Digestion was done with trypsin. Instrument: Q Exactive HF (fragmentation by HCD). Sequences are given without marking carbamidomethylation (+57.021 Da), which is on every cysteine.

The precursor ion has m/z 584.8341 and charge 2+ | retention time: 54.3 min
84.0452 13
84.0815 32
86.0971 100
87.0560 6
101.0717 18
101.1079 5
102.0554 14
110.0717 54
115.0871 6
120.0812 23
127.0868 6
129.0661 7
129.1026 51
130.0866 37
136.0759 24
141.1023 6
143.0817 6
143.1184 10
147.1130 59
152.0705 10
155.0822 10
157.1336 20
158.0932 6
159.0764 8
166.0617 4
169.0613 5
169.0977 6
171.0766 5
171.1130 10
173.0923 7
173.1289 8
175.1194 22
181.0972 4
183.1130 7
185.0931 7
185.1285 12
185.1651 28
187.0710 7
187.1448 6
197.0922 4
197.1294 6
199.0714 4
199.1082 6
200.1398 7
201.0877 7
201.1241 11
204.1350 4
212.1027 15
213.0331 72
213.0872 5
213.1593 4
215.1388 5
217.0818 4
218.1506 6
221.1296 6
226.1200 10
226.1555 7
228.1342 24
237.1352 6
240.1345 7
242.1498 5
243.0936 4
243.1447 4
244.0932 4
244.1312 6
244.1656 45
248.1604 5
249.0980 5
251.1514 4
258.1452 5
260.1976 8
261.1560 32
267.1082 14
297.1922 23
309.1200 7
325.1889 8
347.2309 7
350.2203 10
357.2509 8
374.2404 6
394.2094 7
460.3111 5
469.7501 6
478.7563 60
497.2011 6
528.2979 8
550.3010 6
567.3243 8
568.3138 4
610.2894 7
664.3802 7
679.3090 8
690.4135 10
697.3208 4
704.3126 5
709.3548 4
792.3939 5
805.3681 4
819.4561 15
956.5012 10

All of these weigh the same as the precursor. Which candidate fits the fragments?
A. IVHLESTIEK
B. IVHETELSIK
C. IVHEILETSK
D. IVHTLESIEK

The answer is B. b and y ions with a match: 7 for A, 12 for B, 8 for C and 7 for D.

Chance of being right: 0.99
Peaks accounted for: 84.0452 = imm E-H2O, 84.0815 = imm K-NH3, 86.0971 = imm L/I, 101.1079 = imm K, 102.0554 = imm E, 110.0717 = imm H, 129.1026 = y1-H2O, 130.0866 = y1-NH3, 147.1130 = y1, 185.1651 = a2, 213.1593 = b2, 260.1976 = y2, 347.2309 = y3, 350.2203 = b3, 460.3111 = y4, 469.7501 = y8-H2O^2, 478.7563 = y8^2, 497.2011 = HETE internal, 528.2979 = y9^2, 690.4135 = y6, 709.3548 = b6, 819.4561 = y7, 956.5012 = y8